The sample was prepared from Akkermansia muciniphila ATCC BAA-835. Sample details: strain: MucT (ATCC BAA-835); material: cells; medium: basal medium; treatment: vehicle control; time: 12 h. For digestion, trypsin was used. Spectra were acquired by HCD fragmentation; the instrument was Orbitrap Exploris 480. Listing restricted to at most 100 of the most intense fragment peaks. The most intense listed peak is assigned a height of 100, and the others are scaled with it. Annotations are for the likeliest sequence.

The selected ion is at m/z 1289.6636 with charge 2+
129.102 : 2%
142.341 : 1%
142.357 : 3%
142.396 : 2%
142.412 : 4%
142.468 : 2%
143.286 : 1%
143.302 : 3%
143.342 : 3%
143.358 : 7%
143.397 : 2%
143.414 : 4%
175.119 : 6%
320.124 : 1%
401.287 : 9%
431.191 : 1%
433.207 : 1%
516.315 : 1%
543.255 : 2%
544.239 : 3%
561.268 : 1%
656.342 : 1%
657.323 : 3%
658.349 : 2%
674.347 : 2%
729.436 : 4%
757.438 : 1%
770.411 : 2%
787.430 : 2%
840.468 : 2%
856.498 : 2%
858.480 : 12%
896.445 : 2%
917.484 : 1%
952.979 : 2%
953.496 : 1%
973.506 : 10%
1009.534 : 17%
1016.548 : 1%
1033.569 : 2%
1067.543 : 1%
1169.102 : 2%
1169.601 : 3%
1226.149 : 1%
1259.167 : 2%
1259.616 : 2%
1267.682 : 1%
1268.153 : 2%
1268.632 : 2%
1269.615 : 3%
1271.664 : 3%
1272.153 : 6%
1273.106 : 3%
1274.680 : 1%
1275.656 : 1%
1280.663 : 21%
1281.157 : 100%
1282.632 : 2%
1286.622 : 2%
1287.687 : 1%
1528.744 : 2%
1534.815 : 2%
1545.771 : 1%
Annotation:
175.119 → y1 +R
401.287 → y3 +LL
516.315 → y4 +D
729.436 → y6 +GR
858.480 → y7 +E
973.506 → y8 +D
1286.622 → y11 +PTD
1545.771 → y14 +TSA
896.445 → y16^2 +FV
952.979 → y17^2 +I
1009.534 → y18^2 +I
1169.102 → y21^2 +GFD
561.268 → b5
674.347 → b6 +I
787.430 → b7 +I
1033.569 → b9 +FV
840.468 → y7-H2O
1268.632 → y11-H2O
1269.615 → y11-NH3
1528.744 → y14-NH3
543.255 → b5-H2O
544.239 → b5-NH3
656.342 → b6-H2O
657.323 → b6-NH3
770.411 → b7-NH3
917.484 → b8-NH3
1016.548 → b9-NH3
1274.680 → b12-H2O
1275.656 → b12-NH3
1280.663 → precursor-H2O^2
1281.157 → precursor-NH3^2
320.124 → internal GFD
433.207 → internal IGFD
1169.601 → y21^2 isotope
Best candidate: QIGFDIIFVTSAPTDDEGRDLLR
How sure: near certain, 99%
PTMs: none
Formula: C114H180N30O38
Theoretical neutral mass: 2577.3075 Da
Precursor mass error: +2.0 ppm
Measured neutral mass: 2577.313 Da